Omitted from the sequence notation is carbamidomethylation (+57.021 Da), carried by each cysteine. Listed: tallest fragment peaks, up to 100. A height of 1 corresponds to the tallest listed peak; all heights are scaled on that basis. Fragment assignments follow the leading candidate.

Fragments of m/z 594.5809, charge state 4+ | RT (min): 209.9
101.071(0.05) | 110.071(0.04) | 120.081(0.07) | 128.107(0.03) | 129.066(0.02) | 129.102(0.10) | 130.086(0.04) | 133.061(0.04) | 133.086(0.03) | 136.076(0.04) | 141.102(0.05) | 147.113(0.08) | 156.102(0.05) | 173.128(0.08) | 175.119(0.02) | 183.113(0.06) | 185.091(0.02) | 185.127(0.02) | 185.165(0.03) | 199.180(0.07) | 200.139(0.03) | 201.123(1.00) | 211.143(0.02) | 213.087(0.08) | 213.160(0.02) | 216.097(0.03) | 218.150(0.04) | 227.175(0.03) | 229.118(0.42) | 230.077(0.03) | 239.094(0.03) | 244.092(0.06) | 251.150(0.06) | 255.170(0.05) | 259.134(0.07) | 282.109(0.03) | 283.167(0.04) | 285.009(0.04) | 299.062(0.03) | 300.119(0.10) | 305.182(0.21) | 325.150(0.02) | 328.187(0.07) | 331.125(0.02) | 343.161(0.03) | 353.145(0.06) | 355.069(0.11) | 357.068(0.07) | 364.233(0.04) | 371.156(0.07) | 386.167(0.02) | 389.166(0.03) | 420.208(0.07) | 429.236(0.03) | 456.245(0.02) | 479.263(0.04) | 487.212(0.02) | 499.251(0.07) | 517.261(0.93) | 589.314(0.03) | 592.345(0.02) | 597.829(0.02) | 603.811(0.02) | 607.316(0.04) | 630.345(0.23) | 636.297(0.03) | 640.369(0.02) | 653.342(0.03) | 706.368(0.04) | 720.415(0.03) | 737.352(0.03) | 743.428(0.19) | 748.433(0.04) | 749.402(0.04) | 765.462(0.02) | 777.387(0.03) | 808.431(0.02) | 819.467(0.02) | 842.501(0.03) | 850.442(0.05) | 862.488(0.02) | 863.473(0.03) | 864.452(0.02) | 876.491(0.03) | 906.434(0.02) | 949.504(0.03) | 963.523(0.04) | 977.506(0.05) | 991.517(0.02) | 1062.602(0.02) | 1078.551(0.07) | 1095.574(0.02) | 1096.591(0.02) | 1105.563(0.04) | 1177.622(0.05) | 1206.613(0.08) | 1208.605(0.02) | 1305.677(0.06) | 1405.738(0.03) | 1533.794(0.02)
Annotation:
  147.113 y1+ +K
  218.150 y2+ +A
  305.182 y3+ +S
  420.208 y4+ +D
  517.261 y5+ +P
  259.134 y5++
  630.345 y6+ +I
  743.428 y7+ +L
  842.501 y8+ +V
  229.118 b2+ +DI
  328.187 b3+ +V
  429.236 b4+ +T
  1177.622 b11+
  589.314 b11++
  1405.738 b13+ +ID
  1533.794 b14+ +Q
  129.102 y1-H2O+
  130.086 y1-NH3+
  200.139 y2-H2O+
  499.251 y5-H2O+
  201.123 a2+
  185.091 int(PD-CO)
  185.165 int(IV-CO)
  199.180 int(LI-CO)
  211.143 int(IP)
  213.087 int(PD)
  213.160 int(IV)
  216.097 int(TN)
  227.175 int(LI)
  230.077 int(NN[Deamidated])
  244.092 int(DQ)
  251.150 int(IH)
  282.109 int(PDS-H2O)
  300.119 int(PDS)
  331.125 int(TNN[Deamidated])
  343.161 int(DQV)
  364.233 int(IHL)
  371.156 int(PDSA)
  386.167 int(NN[Deamidated]GV)
  456.245 int(IDQV)
  479.263 int(HLID)
  101.071 imm(Q)
  110.071 imm(H)
Proposed peptides:
#1 DIVTNN[Deamidated]GVIHLIDQVLIPDSAK 80%
#2 DIVTN[Deamidated]NGVIHLIDQVLIPDSAK 15%
Protein: Periostin (POSTN, Q15063)
Taxon: Homo sapiens

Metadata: The sample was prepared from Homo sapiens. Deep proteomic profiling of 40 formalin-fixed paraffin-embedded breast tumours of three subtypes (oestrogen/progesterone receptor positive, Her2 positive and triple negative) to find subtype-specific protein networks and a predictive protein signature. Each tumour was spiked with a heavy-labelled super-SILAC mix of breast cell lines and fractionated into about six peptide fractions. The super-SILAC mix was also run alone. Sample conditions: material: breast tumour tissue (FFPE) spiked with super-SILAC mix. Protein cleavage by trypsin. Fragmentation was done with HCD.